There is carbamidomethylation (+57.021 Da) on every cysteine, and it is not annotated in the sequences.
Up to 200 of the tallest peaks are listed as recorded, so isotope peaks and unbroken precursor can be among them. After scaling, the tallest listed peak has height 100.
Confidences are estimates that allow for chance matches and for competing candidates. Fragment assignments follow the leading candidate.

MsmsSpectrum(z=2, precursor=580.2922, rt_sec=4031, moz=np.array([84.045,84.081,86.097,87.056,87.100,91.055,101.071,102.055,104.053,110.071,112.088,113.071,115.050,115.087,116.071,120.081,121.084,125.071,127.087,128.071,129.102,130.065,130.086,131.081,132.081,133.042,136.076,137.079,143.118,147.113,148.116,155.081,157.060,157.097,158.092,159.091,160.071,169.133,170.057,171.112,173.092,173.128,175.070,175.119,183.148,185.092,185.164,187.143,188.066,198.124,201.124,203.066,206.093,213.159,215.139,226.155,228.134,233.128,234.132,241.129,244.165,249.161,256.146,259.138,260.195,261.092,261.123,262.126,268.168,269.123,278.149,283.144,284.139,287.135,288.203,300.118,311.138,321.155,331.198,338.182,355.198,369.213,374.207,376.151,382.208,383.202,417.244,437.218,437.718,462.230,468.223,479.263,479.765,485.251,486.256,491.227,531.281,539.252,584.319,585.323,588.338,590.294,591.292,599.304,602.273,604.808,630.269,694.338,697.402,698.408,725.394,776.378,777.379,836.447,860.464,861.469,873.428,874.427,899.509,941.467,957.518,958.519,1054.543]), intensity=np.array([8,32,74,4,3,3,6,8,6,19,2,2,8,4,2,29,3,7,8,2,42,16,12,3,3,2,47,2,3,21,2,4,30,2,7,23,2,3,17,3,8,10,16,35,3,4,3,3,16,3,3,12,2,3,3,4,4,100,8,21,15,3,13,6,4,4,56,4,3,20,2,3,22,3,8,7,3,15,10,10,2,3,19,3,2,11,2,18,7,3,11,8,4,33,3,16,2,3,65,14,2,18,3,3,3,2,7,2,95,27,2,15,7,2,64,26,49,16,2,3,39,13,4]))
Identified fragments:
* 233.128 = PY-CO internal
* 697.402 = y5
* 86.097 = Imm-L/I
* 584.319 = y4
* 860.464 = y6
* 261.123 = PY internal
* 136.076 = Imm-Y
* 957.518 = y7
* 175.119 = y1
* 485.251 = y3
* 120.081 = Imm-F
* 698.408 = y5 isotope
* 861.469 = y6 isotope
* 374.207 = PYL internal
* 175.070 = a2
* 321.155 = y2-NH3
* 585.323 = y4 isotope
* 958.519 = y7 isotope
* 203.066 = b2
* 468.223 = y3-NH3
* 338.182 = y2
* 479.263 = y7++
* 234.132 = PY-CO internal isotope
* 158.092 = y1-NH3
* 300.118 = b3
* 262.126 = PY internal isotope
* 479.765 = y7++ isotope
* 1054.543 = y8-H2O
* 486.256 = y3 isotope
* 185.164 = LV-CO internal
* 213.159 = LV internal
* 283.144 = FY-CO internal
* 87.100 = Imm-L/I isotope
* 121.084 = Imm-F isotope
* 311.138 = FY internal
* 376.151 = DPY internal
* 112.088 = Imm-R-NH3
* 137.079 = Imm-Y isotope
Putative peptide: SDPYLVFYR
Confidence in the match: near certain
PTMs: none
Monoisotopic mass: 1158.5710 Da
Mass error: -1.0 ppm
Share of listed intensity explained: 55%
Bond coverage: 7 of 8
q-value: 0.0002
Stretches of unproven order: S1-D2

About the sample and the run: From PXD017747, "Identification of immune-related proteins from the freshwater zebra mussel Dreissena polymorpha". The sample originates from Dreissena polymorpha. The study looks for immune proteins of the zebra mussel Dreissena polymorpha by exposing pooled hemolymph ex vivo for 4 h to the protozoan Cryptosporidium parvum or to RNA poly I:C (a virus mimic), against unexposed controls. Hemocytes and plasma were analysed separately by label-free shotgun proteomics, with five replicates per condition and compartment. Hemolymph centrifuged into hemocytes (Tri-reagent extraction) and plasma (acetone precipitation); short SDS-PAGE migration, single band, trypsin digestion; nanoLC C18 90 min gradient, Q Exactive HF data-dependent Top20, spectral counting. The protein sample was treated with trypsin for digestion. Analysis was carried out on Q Exactive HF.